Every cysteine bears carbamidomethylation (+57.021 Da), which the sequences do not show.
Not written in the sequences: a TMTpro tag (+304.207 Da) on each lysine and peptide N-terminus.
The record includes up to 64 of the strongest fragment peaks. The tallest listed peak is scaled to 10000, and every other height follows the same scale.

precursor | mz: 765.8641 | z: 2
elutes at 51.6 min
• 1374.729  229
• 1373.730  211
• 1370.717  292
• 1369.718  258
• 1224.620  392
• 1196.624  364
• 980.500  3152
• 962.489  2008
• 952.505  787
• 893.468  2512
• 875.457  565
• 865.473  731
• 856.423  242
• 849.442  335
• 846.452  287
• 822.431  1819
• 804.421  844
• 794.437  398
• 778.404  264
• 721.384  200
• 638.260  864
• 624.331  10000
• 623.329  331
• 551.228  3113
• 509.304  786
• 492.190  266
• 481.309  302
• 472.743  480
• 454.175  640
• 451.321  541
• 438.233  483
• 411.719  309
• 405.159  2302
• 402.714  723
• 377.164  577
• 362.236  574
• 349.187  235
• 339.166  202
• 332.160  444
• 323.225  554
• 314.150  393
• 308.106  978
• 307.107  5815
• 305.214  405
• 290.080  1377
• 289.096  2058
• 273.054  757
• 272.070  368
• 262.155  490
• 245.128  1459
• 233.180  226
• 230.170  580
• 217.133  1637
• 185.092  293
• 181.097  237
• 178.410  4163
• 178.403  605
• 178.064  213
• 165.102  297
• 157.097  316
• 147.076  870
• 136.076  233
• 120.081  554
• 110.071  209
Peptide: GFDPTASPFCQ
Probability correct: 0.99
Modifications: only the fixed ones
Elemental formula: C62[13C]7H100N14[15N]2O21S
Matched intensity: 77%
Bond coverage: 10 of 10
Source protein: Zinc finger CCCH domain-containing protein 4 (ZC3H4, Q9UPT8)
Residues: 1293-1303
Taxon: Homo sapiens
What each peak is:
• 1374.729  229 = none
• 1373.730  211 = none
• 1370.717  292 = none
• 1369.718  258 = none
• 1224.620  392 = b9
• 1196.624  364 = a9
• 980.500  3152 = b7
• 962.489  2008 = b7-H2O
• 952.505  787 = a7
• 893.468  2512 = b6
• 875.457  565 = b6-H2O
• 865.473  731 = a6
• 856.423  242 = none
• 849.442  335 = none
• 846.452  287 = none
• 822.431  1819 = b5
• 804.421  844 = b5-H2O
• 794.437  398 = a5
• 778.404  264 = none
• 721.384  200 = b4
• 638.260  864 = y5
• 624.331  10000 = b3
• 623.329  331 = none
• 551.228  3113 = y4
• 509.304  786 = b2
• 492.190  266 = SPFC internal
• 481.309  302 = a2
• 472.743  480 = none
• 454.175  640 = y3
• 451.321  541 = none
• 438.233  483 = none
• 411.719  309 = none
• 405.159  2302 = PFC internal
• 402.714  723 = none
• 377.164  577 = none
• 362.236  574 = b1
• 349.187  235 = none
• 339.166  202 = none
• 332.160  444 = SPF internal
• 323.225  554 = none
• 314.150  393 = SPF-H2O internal
• 308.106  978 = FC internal
• 307.107  5815 = y2
• 305.214  405 = tag ion
• 290.080  1377 = y2-NH3
• 289.096  2058 = y2-H2O
• 273.054  757 = none
• 272.070  368 = none
• 262.155  490 = none
• 245.128  1459 = PF internal
• 233.180  226 = none
• 230.170  580 = none
• 217.133  1637 = PF-CO internal
• 185.092  293 = SP internal
• 181.097  237 = none
• 178.410  4163 = none
• 178.403  605 = none
• 178.064  213 = none
• 165.102  297 = none
• 157.097  316 = SP-CO internal
• 147.076  870 = y1
• 136.076  233 = none
• 120.081  554 = imm F
• 110.071  209 = none

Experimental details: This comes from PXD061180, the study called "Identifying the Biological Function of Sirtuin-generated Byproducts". Origin (species): Homo sapiens. Sample details: strain: HCT116; material: cell lysate; extract: soluble fraction after 48-58 °C heat gradient; multiplexed treatments: water control, O-acetyl-ADP-ribose, ADP-ribose, nicotinamide, NAD, AMP (1 mM each). enzyme=trypsin. The instrument was Orbitrap Fusion Lumos, and the fragmentation method was HCD.